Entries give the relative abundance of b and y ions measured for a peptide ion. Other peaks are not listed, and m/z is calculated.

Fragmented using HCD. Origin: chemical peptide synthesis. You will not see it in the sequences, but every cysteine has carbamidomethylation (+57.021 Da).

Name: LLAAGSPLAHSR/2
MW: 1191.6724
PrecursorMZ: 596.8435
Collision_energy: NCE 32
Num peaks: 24
175.119 35 y1
227.175 659 b2
262.151 65 y2
298.213 337 b3
340.696 190 y6++
369.250 30 b4
384.212 47 y7++
399.210 95 y3
412.722 69 y8++
426.271 8 b5
448.241 143 y9++
470.247 105 y4
483.759 242 y10++
513.303 14 b6
540.301 91 y11++
583.331 44 y5
610.356 3 b7
680.384 733 y6
723.440 3 b8
767.416 183 y7
824.437 677 y8
895.474 510 y9
966.512 999 y10
1079.596 42 y11

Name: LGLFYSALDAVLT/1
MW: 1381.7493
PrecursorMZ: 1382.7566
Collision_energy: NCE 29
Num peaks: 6
284.197 338 b3
752.398 999 b7
980.509 602 b9
1051.546 646 b10
1150.614 613 b11
1263.698 544 b12

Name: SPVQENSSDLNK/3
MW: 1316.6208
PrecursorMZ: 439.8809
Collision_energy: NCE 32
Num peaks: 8
147.113 999 y1
185.092 844 b2
261.156 779 y2
284.160 320 b3
374.240 564 y3
489.267 913 y4
576.299 210 y5
742.337 197 b7

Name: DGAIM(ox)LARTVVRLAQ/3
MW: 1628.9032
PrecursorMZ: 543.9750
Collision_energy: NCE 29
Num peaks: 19
147.076 28 y1
173.056 284 b2
244.093 306 b3
357.177 45 b4
422.721 19 b8++
471.796 60 y8++
473.245 24 b9++
487.299 16 y4
504.212 22 b5
507.314 152 y9++
563.856 305 y10++
586.367 193 y5
637.374 999 y11++
693.916 677 y12++
729.435 189 y13++
742.424 35 b14++
757.945 56 y14++
786.483 34 y7
945.482 14 b9

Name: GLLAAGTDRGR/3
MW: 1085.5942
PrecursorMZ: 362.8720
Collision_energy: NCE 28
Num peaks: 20
171.113 90 b2
175.119 12 y1
194.624 101 y3++
232.140 18 y2
252.138 3 y4++
284.197 34 b3
302.662 7 y5++
331.172 66 y6++
355.234 5 b4
366.691 356 y7++
388.242 41 y3
402.210 911 y8++
428.238 2 b9++
458.752 999 y9++
503.268 2 y4
515.294 3 y10++
604.316 2 y5
661.338 10 y6
732.375 10 y7
803.412 5 y8

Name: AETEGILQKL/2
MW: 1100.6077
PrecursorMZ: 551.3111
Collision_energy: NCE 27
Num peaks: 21
132.102 71 y1
201.087 981 b2
260.197 620 y2
302.135 225 b3
388.255 238 y3
400.747 10 y7++
431.177 55 b4
451.271 195 y8++
485.764 25 b9++
488.199 68 b5
501.340 497 y4
515.793 19 y9++
601.283 142 b6
614.424 96 y5
671.445 752 y6
714.367 63 b7
800.488 324 y7
842.425 43 b8
901.535 999 y8
970.520 16 b9
1030.578 39 y9

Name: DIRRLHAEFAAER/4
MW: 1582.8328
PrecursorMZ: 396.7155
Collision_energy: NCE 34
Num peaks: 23
175.119 360 y1
188.103 30 y3++
223.622 14 y4++
229.118 3 b2
264.493 32 b6+++
271.164 15 b4++
288.172 15 b7+++
297.156 12 y5++
304.162 234 y2
327.706 9 b5++
331.186 98 b8+++
375.199 717 y3
380.209 10 b9+++
385.219 5 b3
396.235 333 b6++
431.754 221 b7++
446.236 326 y4
496.275 999 b8++
541.320 5 b4
569.809 185 b9++
593.304 67 y5
605.328 49 b10++
722.347 4 y6

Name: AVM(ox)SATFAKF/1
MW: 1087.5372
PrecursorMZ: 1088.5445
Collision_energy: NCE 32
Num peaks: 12
171.113 259 b2
294.181 741 y2
318.148 782 b3
365.218 322 y3
476.217 351 b5
512.287 999 y4
577.265 454 b6
613.334 695 y5
724.333 345 b7
771.404 448 y7
795.371 456 b8
918.439 478 y8

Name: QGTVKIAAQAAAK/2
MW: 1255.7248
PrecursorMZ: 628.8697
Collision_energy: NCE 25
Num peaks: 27
147.113 526 y1
186.087 103 b2
218.150 443 y2
287.135 246 b3
289.187 219 y3
360.224 149 y4
386.203 225 b4
436.272 137 y9++
484.780 202 b10++
488.283 62 y5
514.298 139 b5
520.298 253 b11++
536.330 299 y11++
555.817 119 b12++
559.320 333 y6
627.382 214 b6
630.357 935 y7
698.420 130 b7
743.441 999 y8
769.457 46 b8
871.536 805 y9
897.515 98 b9
968.552 103 b10
970.604 354 y10
1039.589 171 b11
1071.652 43 y11
1110.627 264 b12

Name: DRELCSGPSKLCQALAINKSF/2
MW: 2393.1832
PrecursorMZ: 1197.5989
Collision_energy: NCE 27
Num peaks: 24
381.213 92 y3
401.178 36 b3
495.256 263 y4
514.262 36 b4
608.340 145 y5
674.293 90 b5
679.377 182 y6
761.325 59 b6
792.461 76 y7
801.872 59 b14++
818.346 82 b7
858.414 71 b15++
863.499 51 y8
893.932 264 b16++
950.474 310 b17++
1002.431 33 b9
1007.496 291 b18++
1071.543 999 b19++
1115.059 454 b20++
1130.526 91 b10
1140.085 577 y20++
1151.588 84 y10
1243.610 86 b11
1264.672 54 y11

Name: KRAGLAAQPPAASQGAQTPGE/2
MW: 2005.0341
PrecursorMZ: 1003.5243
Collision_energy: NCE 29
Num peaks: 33
205.082 31 y2
285.203 19 b2
302.135 705 y3
356.240 13 b3
403.182 244 y4
526.346 36 b5
531.241 31 y5
566.833 15 b12++
597.383 47 b6
602.278 10 y6
659.299 25 y7
668.420 102 b7
674.378 56 b14++
702.889 91 b15++
738.408 148 b16++
787.358 23 y8
796.479 950 b8
802.437 401 b17++
852.961 999 b18++
874.390 30 y9
893.532 81 b9
901.487 48 b19++
929.998 51 b20++
990.584 14 b10
1061.621 62 b11
1113.517 27 y12
1132.659 95 b12
1210.570 322 y13
1219.691 36 b13
1347.749 51 b14
1404.771 18 b15
1475.808 47 b16
1603.866 14 b17

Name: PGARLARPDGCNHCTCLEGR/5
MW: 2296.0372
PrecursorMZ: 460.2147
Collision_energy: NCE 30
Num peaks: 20
155.081 142 b2
175.119 288 y1
226.119 70 b3
232.140 770 y2
312.179 203 b9+++
317.652 68 y5++
361.183 999 y3
368.176 65 y6++
467.764 165 b9++
468.230 305 b13+++
474.267 596 y4
521.574 275 b14+++
555.256 205 b15+++
576.291 188 b11++
608.600 203 b16+++
633.312 554 b12++
634.298 627 y5
701.841 211 b13++
735.345 465 y6
895.376 129 y7